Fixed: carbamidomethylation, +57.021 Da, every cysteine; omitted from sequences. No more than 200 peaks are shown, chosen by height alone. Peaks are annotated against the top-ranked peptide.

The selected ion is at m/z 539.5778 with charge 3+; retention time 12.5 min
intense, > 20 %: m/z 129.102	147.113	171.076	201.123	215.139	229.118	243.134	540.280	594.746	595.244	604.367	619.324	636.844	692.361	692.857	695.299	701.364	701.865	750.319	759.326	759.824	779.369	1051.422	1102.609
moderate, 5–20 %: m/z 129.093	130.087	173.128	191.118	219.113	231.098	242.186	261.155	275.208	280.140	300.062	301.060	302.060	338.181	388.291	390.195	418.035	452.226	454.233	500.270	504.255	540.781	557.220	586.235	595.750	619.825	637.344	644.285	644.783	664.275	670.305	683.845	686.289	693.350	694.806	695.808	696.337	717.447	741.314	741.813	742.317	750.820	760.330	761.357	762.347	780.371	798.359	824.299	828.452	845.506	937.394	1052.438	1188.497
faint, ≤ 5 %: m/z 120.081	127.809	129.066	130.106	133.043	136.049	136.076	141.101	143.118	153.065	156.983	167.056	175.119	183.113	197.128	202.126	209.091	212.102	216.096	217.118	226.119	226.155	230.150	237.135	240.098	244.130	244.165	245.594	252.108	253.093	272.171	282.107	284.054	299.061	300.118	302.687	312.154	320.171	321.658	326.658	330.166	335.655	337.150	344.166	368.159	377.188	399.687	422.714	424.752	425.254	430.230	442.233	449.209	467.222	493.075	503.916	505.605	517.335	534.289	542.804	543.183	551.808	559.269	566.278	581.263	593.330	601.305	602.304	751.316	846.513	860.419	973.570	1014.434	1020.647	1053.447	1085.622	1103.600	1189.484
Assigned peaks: 147.11 y1 +K; 261.16 y2 +N; 390.20 y3 +E; 664.28 y5 +CN; 824.30 y6 +C; 937.39 y7 +L; 1051.42 y8 +N; 1188.50 y9 +H; 594.75 y9++; 644.29 y10++ +V; 694.81 y11++ +T; 759.33 y12++ +E; 229.12 b2 +VE; 330.17 b3 +T; 129.10 y1-H2O; 130.09 y1-NH3; 244.13 y2-NH3; 586.24 y9-NH3++; 686.29 y11-NH3++; 750.32 y12-H2O++; 312.15 b3-H2O; 201.12 a2; 320.17 int TVH-H2O; 338.18 int TVH; 452.23 int TVHN; 467.22 int ETVH; 133.04 imm(C(cam)); 130.11 y1-H2O isotope; 202.13 a2 isotope; 595.24 y9++ isotope; 595.75 y9++ 2nd isotope; 644.78 y10++ isotope; 750.82 y12-H2O++ isotope; 751.32 y12-H2O++ 2nd isotope; 759.82 y12++ isotope; 760.33 y12++ 2nd isotope
Sequence: VETVHNLCCNENK, near certain, 99%
PTMs: only the fixed ones
Share of listed intensity explained: 37%
Backbone bonds with an ion: 11 of 12
Observed mass: 1615.712 Da

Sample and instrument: The sample material stems from Homo sapiens. Sample conditions: run type: fraction series; strain: Hep3B; material: cells; health: hepatocellular carcinoma; method: Q Exactive, data-dependent LC-MS/MS; fraction: fraction 21. Acquired with HCD fragmentation.